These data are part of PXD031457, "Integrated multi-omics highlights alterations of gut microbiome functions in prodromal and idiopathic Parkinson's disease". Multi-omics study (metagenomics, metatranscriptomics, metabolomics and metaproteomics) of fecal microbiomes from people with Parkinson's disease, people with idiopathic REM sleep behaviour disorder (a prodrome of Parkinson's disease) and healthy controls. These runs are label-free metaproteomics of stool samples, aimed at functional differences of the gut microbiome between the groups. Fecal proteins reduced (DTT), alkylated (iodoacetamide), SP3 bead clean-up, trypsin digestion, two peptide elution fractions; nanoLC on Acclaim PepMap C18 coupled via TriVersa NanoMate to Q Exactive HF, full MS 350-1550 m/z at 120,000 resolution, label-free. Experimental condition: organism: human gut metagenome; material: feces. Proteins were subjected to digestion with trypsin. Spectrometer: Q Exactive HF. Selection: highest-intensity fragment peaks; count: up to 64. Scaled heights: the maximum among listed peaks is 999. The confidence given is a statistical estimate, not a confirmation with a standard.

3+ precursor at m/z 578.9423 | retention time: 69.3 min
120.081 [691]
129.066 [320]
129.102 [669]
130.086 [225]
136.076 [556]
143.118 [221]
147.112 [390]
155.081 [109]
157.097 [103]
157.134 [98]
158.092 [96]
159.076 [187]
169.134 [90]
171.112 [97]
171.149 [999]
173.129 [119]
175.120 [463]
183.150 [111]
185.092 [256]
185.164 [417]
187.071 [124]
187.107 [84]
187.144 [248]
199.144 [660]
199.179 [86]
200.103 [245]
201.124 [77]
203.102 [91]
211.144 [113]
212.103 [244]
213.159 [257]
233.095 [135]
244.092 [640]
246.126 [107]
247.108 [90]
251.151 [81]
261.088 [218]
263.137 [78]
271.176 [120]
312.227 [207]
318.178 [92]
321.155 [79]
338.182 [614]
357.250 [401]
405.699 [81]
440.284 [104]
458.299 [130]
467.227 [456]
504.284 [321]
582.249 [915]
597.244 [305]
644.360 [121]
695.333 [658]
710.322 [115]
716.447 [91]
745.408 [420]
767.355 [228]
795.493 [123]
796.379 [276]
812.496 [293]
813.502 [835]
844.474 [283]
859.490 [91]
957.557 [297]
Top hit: GELHC(cam)IGATTLDEYR
Conf.: 0.99
Modified residues: carbamidomethylation on C5 | Calculated mass: 1733.8043 Da | Precursor error: +0.5 ppm | Explained intensity: 29% | Cleavages seen: 10 of 14 | Observed mass: 1733.805 Da | Stretches of unproven order: G1-E2, L3-C5, A8-T9
Fragment assignments: 582.249 is y4, 695.333 is y5, 338.182 is y2, 136.076 is imm(Y), 175.120 is y1, 467.227 is y3, 597.244 is b5, 796.379 is y6, 767.355 is b7, 159.076 is a2, 187.071 is b2, 710.322 is b6, 158.092 is y1-NH3, 321.155 is y2-NH3